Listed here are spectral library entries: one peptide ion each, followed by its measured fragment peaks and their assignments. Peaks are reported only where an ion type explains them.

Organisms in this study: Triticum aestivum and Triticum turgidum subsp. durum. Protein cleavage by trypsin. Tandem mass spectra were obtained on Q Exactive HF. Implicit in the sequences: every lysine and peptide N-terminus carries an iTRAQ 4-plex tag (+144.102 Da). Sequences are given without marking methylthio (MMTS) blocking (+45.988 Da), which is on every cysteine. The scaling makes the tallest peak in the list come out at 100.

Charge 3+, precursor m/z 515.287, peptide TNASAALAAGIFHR
- 110.0709	9 <imm H>
- 120.0803	8 <imm F>
- 145.1090	26 <cleaved tag>
- 158.0928	6 <y_1-NH3>
- 175.1187	26 <y_1>
- 295.1482	5 <y_2-NH3>
- 312.1775	7 <y_2>
- 403.2384	5 <a_3>
- 431.2361	15 <b_3>
- 459.2458	20 <y_3>
- 500.2592	13 <b_4-H2O>
- 518.2678	13 <b_4>
- 571.2964	26 <b_5-H2O>
- 589.3049	61 <b_5>
- 612.3225	6 <y_5-NH3>
- 629.3507	49 <y_5>
- 660.3419	100 <b_6>
- 683.3554	7 <y_6-NH3>
- 700.3888	54 <y_6>
- 771.4260	54 <y_7>
- 773.4224	13 <b_7>
Probability correct: 99%

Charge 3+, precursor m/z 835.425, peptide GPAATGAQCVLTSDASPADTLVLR
- 101.0705	4 <imm Q>
- 169.0963	4 <internal PA>
- 175.1191	13 <y_1>
- 187.1434	9 <internal LT-CO>
- 215.1384	8 <internal LT>
- 284.1227	5 <internal PAD>
- 288.2021	6 <y_2>
- 304.1104	3 <internal TSD>
- 370.2202	7 <b_3>
- 441.2578	19 <b_4>
- 442.7597	5 <y_8++>
- 524.2972	5 <b_5-H2O>
- 542.3032	6 <b_5>
- 597.3202	4 <internal PADTLV>
- 599.3239	19 <b_6>
- 601.4023	38 <y_5>
- 670.3593	40 <b_7>
- 716.4345	6 <y_6>
- 787.4659	6 <y_7>
- 798.4180	59 <b_8>
- 884.5153	94 <y_8>
- 947.4113	100 <b_9>
- 971.5488	41 <y_9>
- 1042.5842	49 <y_10>
- 1046.4805	44 <b_10>
- 1157.6210	20 <y_11>
- 1159.5636	15 <b_11>
- 1226.6160	5 <y_12-H2O>
- 1244.6445	33 <y_12>
- 1345.6855	35 <y_13>
- 1458.7661	16 <y_14>
Probability correct: 99%

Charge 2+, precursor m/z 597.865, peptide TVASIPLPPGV
- 145.1087	10 <cleaved tag>
- 246.1544	8 <b_1>
- 272.1589	45 <y_3>
- 317.2299	3 <a_2>
- 345.2239	7 <b_2>
- 369.2116	100 <y_4>
- 416.2609	29 <b_3>
- 485.2823	60 <b_4-H2O>
- 503.2926	33 <b_4>
- 588.3802	4 <a_5>
- 616.3790	20 <b_5>
- 826.5095	7 <b_7>
Probability correct: 99%

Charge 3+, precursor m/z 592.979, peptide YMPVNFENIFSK
- 102.0548	7 <imm E>
- 120.0805	76 <imm F>
- 136.0754	6 <imm Y>
- 145.1087	22 <cleaved tag>
- 234.1223	6 <internal NF-CO>
- 249.1222	4 <internal FE-CO>
- 262.1180	3 <internal NF>
- 277.1170	7 <internal FE>
- 291.2148	29 <y_1>
- 308.1706	13 <b_1>
- 311.1702	8 <internal PVN>
- 360.2340	5 <y_2-H2O>
- 378.2456	63 <y_2>
- 439.2113	49 <b_2>
- 507.3035	4 <y_3-H2O>
- 525.3134	100 <y_3>
- 536.2627	5 <b_3>
- 635.3302	38 <b_4>
- 638.3954	10 <y_4>
- 701.3181	5 <internal PVNFEN>
- 721.3768	6 <a_5>
- 749.3750	86 <b_5>
- 752.4434	19 <y_5>
- 864.4686	3 <y_6-NH3>
- 896.4377	23 <b_6>
- 1025.4769	11 <b_7>
- 1139.5374	11 <b_8>
Probability correct: 98%

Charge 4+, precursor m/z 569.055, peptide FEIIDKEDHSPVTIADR
- 110.0712	35 <imm H>
- 120.0807	12 <imm F>
- 145.1089	27 <cleaved tag>
- 169.1333	18 <internal PV-CO>
- 175.1185	34 <y_1>
- 197.1283	6 <internal PV>
- 344.1584	5 <y_3-NH3>
- 361.1793	10 <y_3>
- 386.2213	9 <y_7++>
- 421.2172	8 <b_2>
- 474.2700	7 <y_4>
- 533.9510	6 <b_11+++>
- 575.3115	56 <y_5>
- 674.3792	16 <y_6>
- 708.3603	8 <b_9++>
- 751.8896	8 <b_10++>
- 762.4168	14 <b_5>
- 771.4307	27 <y_7>
- 1278.6799	100 <b_8>
- 1415.7355	18 <b_9>
Probability correct: 99%

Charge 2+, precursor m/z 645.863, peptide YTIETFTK
- 120.0802	4 <imm F>
- 145.1087	40 <cleaved tag>
- 291.2141	21 <y_1>
- 308.1692	5 <b_1>
- 392.2603	13 <y_2>
- 409.2163	7 <b_2>
- 539.3277	6 <y_3>
- 636.8516	7 <precursor-H2O++>
- 640.3771	16 <y_4>
- 769.4188	9 <y_5>
- 882.4997	8 <y_6>
- 983.5416	12 <y_7>
- 1290.7124	100 <precursor>
Probability correct: 99%